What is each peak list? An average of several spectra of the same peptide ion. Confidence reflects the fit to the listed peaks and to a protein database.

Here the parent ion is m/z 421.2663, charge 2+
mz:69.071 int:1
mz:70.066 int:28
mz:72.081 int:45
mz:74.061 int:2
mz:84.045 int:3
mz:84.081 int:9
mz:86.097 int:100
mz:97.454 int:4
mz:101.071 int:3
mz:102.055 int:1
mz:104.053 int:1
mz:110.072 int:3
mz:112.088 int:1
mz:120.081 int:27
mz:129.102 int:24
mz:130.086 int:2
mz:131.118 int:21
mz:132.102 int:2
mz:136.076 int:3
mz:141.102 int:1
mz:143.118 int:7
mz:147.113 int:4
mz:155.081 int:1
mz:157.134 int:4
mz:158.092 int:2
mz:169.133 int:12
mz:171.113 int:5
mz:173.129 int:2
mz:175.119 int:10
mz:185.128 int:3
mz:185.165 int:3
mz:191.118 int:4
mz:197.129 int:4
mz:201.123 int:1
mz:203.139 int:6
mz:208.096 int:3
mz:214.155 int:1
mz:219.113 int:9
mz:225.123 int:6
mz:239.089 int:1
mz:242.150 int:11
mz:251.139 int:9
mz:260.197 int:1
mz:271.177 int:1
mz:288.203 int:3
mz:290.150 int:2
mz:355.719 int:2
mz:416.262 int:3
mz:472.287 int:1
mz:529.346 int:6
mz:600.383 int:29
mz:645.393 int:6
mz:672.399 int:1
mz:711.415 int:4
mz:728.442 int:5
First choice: LQALQLR
Estimated confidence: secure, 99%
Elemental formula: C37H68N12O10; Calculated monoisotopic mass: 840.5181 Da; Share of listed intensity explained: 43%; Protein's organism: Escherichia coli; Residues the ladder does not order: none
Explained peaks: 86.097 immonium L/I, 600.383 y5, 242.150 b2, 175.119 y1, 225.123 b2-NH3, 529.346 y4, 728.442 y6, 711.415 y6-NH3, 157.134 int. AL-CO, 416.262 y3, 101.071 immonium Q, 288.203 y2, 185.128 int. AL, 84.045 immonium Q-NH3, 158.092 y1-NH3, 214.155 a2, 112.088 immonium R-NH3, 271.177 y2-NH3

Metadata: The sample was taken from Escherichia coli. Ions fragmented via HCD.